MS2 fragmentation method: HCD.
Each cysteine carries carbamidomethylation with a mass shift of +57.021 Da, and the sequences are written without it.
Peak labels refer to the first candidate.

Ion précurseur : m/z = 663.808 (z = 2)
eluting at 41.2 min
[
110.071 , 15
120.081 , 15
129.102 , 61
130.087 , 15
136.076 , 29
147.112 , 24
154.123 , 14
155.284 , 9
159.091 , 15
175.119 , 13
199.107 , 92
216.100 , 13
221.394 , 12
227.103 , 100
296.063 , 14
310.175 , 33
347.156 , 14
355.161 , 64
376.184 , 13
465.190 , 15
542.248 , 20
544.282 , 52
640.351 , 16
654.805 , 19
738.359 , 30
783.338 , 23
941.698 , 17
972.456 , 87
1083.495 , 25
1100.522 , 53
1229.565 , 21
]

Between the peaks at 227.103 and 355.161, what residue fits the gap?
Gap: 128.058 | Match: glutamine (Q) | Residue mass: 128.059

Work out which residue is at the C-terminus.
The residue is lysine (K).

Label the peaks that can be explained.
110.071 Imm-H | 120.081 Imm-F | 129.102 y1-H2O | 130.087 y1-NH3 | 136.076 Imm-Y | 147.112 y1 | 199.107 a2 | 216.100 int QS | 227.103 b2 | 310.175 y2 | 355.161 b3 | 542.248 y9-NH3++ | 544.282 y4 | 654.805 parent-H2O++ | 738.359 y6 | 783.338 b7 | 972.456 y8 | 1083.495 y9-NH3 | 1100.522 y9 | 1229.565 y10

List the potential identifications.
PEQSFGHSFYK (firm)

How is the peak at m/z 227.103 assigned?
Ion: b2. m/z: 227.103. Corresponds to the first 2 residues (PE), charge 1+.

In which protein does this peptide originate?
Neurobeachin (NBEA, Q8NFP9), residues 1632 to 1642.